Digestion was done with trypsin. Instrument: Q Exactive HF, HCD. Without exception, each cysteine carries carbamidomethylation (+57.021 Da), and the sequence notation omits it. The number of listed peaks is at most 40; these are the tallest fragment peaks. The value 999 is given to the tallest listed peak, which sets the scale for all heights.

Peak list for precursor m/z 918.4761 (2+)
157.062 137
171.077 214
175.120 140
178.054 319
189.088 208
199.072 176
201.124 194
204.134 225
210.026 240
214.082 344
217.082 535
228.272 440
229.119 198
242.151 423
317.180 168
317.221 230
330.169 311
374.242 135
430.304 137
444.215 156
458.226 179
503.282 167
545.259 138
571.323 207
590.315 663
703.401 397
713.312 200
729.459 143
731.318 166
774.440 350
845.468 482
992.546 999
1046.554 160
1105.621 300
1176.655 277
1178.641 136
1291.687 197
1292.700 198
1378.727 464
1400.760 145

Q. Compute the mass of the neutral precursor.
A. (m/z − 1.00728) × 2 = 1834.938 Da.

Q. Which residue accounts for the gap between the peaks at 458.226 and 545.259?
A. Observed difference: 87.033. Matching residue: serine (S). Residue mass: 87.032.

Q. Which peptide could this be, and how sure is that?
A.
1. TDLQSDAIFAAISEQVK, 0.99

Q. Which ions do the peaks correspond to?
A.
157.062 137 ?
171.077 214 ?
175.120 140 ?
178.054 319 ?
189.088 208 a2
199.072 176 b2-H2O
201.124 194 int(IS)
204.134 225 ?
210.026 240 ?
214.082 344 ?
217.082 535 b2
228.272 440 ?
229.119 198 int(DL)
242.151 423 int(LQ)
317.180 168 ?
317.221 230 ?
330.169 311 b3
374.242 135 y3
430.304 137 ?
444.215 156 ?
458.226 179 b4
503.282 167 y4
545.259 138 b5
571.323 207 ?
590.315 663 y5
703.401 397 y6
713.312 200 b7-H2O
729.459 143 ?
731.318 166 b7
774.440 350 y7
845.468 482 y8
992.546 999 y9
1046.554 160 ?
1105.621 300 y10
1176.655 277 y11
1178.641 136 ?
1291.687 197 y12
1292.700 198 y12 isotope
1378.727 464 y13
1400.760 145 ?

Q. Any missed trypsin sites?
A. Missed cleavages: none.

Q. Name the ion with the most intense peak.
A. At m/z 992.546: y9, corresponding to the last 9 residues (FAAISEQVK), charge 1+.

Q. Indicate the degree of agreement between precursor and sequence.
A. Error in ppm: +3.5 (calculated m/z 918.4729).

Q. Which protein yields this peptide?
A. Peroxisomal multifunctional enzyme type 2 (LOC112454923, A0A6J1PRF6, Temnothorax curvispinosus), residues 606 to 622 (other genes whose proteins hold it: 1).